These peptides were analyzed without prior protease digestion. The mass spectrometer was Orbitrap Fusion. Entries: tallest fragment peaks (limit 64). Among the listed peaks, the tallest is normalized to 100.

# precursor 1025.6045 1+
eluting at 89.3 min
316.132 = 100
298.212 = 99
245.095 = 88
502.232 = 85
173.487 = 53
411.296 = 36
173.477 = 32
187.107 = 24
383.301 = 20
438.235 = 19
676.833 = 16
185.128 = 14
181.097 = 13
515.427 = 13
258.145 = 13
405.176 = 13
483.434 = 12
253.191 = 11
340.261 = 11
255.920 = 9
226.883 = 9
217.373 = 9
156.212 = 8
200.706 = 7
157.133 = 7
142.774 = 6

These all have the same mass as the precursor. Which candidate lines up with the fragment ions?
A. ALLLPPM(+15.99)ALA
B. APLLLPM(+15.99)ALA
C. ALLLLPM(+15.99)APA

C
Counting the matched b and y ions gives 3 for A, 0 for B and 7 for C.

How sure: confident, 99%
Fragment annotation: a2 (157.133), b2 (185.128), y2 (187.107), y3 (258.145), b3 (298.212), internal-PM(+15.99)A (316.132), internal-LLL (340.261), a4 (383.301), y4 (405.176), b4 (411.296), y5-CH4SO (438.235), y5 (502.232)